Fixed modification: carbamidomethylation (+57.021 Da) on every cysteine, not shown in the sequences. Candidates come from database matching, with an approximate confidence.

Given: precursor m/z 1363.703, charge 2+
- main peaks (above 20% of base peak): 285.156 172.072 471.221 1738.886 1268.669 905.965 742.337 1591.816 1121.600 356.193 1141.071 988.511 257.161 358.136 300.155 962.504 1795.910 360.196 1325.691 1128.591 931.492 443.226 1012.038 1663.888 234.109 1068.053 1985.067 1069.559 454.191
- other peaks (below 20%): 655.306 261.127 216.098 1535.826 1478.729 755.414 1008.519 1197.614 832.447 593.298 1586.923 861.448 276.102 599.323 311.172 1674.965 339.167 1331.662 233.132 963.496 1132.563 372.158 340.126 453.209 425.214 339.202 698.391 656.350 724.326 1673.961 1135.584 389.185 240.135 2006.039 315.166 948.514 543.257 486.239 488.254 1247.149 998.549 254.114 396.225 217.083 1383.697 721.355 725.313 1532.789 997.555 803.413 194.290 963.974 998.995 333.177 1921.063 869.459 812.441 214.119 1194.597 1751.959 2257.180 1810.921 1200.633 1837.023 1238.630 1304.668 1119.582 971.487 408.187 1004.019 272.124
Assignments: 285.156 = b3+, 172.072 = b2+, 471.221 = b5+, 1738.886 = b16+, 742.337 = b8+, 1591.816 = b15+, 356.193 = b4+, 1141.071 = b21++, 988.511 = y9+, 257.161 = a3+, 300.155 = int IAD, 1795.910 = b17+, 360.196 = int M[Oxidation]IV, 1128.591 = y20++, 931.492 = y8+, 443.226 = a5+, 234.109 = y2+, 1985.067 = y17+, 454.191 = b5-NH3+, 655.306 = b7+, 261.127 = int M[Oxidation]I, 216.098 = y2-H2O+, 1478.729 = b14+, 1197.614 = b22++, 593.298 = y5+, 276.102 = int QM[Oxidation], 599.323 = int PLQM[Oxidation]I, 339.167 = b4-NH3+, 1331.662 = b13+, 233.132 = int M[Oxidation]I-CO, 1132.563 = b21-NH3++, 453.209 = b5-H2O+, 339.202 = int PLQ, 698.391 = int PLQM[Oxidation]IV, 724.326 = b8-H2O+, 1135.584 = y10+, 389.185 = int LQM[Oxidation], 2006.039 = b19+, 315.166 = y3-H2O+, 486.239 = int PLQM[Oxidation], 488.254 = int QM[Oxidation]IV, 1247.149 = b23++, 254.114 = int PSS-H2O, 396.225 = int GPLQ, 217.083 = y2-NH3+, 721.355 = y6+, 725.313 = b8-NH3+, 1532.789 = y13+, 333.177 = y3+, 1921.063 = y17-CH4SO+, 214.119 = int VN, 1194.597 = b12+, 1238.630 = b23-NH3++, 1119.582 = y20-H2O++, 971.487 = y9-NH3+, 272.124 = int PSS
First choice: GNIADPSSPELLHFLFGPLQM[Oxidation]IVNT (99%)
Calculated mass: 2725.3785 Da
Cleavages seen: 17 of 24
Source protein: Epidermal growth factor receptor kinase substrate 8-like protein 1 (EPS8L1, Q8TE68)
Residues: 335-359
Observed mass: 2725.391 Da

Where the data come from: Organism of origin: Homo sapiens. Saliva proteomes were collected with cotton swabs from healthy donors at waking and after breakfast and tooth brushing. Single-run and basic reversed-phase fractionated measurements quantify human and bacterial proteins. The design supports comparing the waking state with the post-prandial state. Precursors were fragmented using HCD.